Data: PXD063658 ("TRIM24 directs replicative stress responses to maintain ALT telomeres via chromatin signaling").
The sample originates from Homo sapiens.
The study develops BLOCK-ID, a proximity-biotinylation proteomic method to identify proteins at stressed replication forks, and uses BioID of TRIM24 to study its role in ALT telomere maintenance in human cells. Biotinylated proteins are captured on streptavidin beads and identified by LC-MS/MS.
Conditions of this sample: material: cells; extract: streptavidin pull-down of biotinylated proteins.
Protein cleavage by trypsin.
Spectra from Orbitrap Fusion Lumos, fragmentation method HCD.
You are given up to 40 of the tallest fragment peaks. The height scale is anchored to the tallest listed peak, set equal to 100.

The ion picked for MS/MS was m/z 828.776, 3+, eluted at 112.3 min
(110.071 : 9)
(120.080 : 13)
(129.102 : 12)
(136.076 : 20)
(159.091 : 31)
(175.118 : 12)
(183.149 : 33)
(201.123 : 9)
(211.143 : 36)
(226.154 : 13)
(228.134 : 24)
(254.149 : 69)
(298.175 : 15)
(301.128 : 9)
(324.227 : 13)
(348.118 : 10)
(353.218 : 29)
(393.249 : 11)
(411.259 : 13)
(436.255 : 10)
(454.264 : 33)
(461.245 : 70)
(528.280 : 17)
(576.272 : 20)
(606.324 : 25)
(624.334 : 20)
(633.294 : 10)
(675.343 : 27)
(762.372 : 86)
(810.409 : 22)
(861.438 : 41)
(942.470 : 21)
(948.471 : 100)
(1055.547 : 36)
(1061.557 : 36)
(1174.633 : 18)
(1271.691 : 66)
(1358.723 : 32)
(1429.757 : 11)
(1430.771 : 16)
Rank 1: [Delta:H(2)C(2)]-LNVTSTWNLASPLLSVSVDGTQR (likely)
Measured neutral mass: 2483.306 Da
Labelled peaks:
(110.071 : 9) "?"
(120.080 : 13) "?"
(129.102 : 12) "?"
(136.076 : 20) "?"
(159.091 : 31) "immonium W"
(175.118 : 12) "y1"
(183.149 : 33) "internal PL-CO"
(201.123 : 9) "internal VT"
(211.143 : 36) "internal PL"
(226.154 : 13) "a2"
(228.134 : 24) "internal NL"
(254.149 : 69) "b2"
(298.175 : 15) "internal SPL"
(301.128 : 9) "internal WN"
(324.227 : 13) "internal PLL"
(348.118 : 10) "?"
(353.218 : 29) "b3"
(393.249 : 11) "?"
(411.259 : 13) "internal SPLL"
(436.255 : 10) "b4-H2O"
(454.264 : 33) "b4"
(461.245 : 70) "y4"
(528.280 : 17) "?"
(576.272 : 20) "y5"
(606.324 : 25) "?"
(624.334 : 20) "b6-H2O"
(633.294 : 10) "?"
(675.343 : 27) "y6"
(762.372 : 86) "y7"
(810.409 : 22) "b7-H2O"
(861.438 : 41) "y8"
(942.470 : 21) "b8"
(948.471 : 100) "y9"
(1055.547 : 36) "b9"
(1061.557 : 36) "y10"
(1174.633 : 18) "y11"
(1271.691 : 66) "y12"
(1358.723 : 32) "y13"
(1429.757 : 11) "y14"
(1430.771 : 16) "y14 isotope"